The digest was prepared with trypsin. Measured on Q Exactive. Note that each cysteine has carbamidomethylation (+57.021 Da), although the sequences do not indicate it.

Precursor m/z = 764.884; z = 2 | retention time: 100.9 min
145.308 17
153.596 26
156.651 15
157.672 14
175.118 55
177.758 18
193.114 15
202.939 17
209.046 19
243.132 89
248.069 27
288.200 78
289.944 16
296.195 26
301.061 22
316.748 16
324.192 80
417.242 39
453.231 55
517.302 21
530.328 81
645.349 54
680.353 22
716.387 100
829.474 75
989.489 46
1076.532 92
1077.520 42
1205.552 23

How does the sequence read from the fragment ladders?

The 2+ precursor ion, m/z 764.884, has neutral mass 1527.753 Da.

We read the y series from the C-terminus, starting from water plus a proton (19.018):
y1 175.118: +156.100 = R
y2 288.200: +113.082 = L/I
y3 417.242: +129.042 = E
y4 530.328: +113.086 = L/I
y5 645.349: +115.021 = D
y6 716.387: +71.038 = A
y7 829.474: +113.087 = L/I
y9 1076.532: +247.058 = a mass that would fit C(+57.02) + S
Delta mass, final y ion to intact peptide (MH+): 452.23 = unidentified residues

b series read N-terminus first; origin at a proton (1.007):
b ion 324.192: +323.185 = unidentified residues
b ion 453.231: +129.039 = E

Together the steps give <323.185>E<247.058>LADLELR, with each open stretch written as its mass. L = Leu or Ile.

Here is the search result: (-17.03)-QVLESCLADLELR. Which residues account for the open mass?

Gap 323.185 -> (-17.03)-QVL (323.185)
Gap 247.058 -> SC(+57.02) (247.063)
The whole peptide comes to 1527.760 Da, against 1527.753 measured.

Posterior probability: 99%
Identified fragments: 175.118 is y1 | 243.132 is int. LE | 248.069 is int. SC | 288.200 is y2 | 296.195 is a3 | 324.192 is b3 | 417.242 is y3 | 453.231 is b4 | 530.328 is y4 | 645.349 is y5 | 716.387 is y6 | 829.474 is y7 | 1076.532 is y9